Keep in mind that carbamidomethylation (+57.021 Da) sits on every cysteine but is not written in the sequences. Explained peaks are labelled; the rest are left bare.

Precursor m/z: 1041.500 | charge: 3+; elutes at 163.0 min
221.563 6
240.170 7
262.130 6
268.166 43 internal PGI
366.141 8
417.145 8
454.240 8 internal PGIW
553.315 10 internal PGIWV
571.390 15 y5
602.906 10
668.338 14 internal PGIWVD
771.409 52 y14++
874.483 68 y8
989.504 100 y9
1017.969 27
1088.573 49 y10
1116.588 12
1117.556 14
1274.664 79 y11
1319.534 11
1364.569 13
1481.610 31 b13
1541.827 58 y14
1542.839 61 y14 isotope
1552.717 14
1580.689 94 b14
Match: SSASTEYYTRGDYVPGIWVDGMDILAVR as its M+1 isotope
Estimated probability: 30%
Also possible: SSASTEYYTR[+0.9840]GDYVPGIWVDGMDILAVR (prob. 10%)
The extra dalton could be deamidation or an isotope peak.
Precursor neutral mass: 3121.478 Da (M+1 peak)

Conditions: Taxonomy: Caenorhabditis elegans. The study asks whether mild iron depletion, through frataxin silencing or the iron chelator bipyridine, protects C. elegans against hypoxia-, age- and proteotoxicity-induced neuromuscular decline, possibly by counteracting ferroptosis. Proteomics of worm lysates was used to examine the mechanism. Conditions of this sample: material: whole worms; extract: tryptic digest of worm lysate. Digestion protease: trypsin. Acquisition was done on Q Exactive.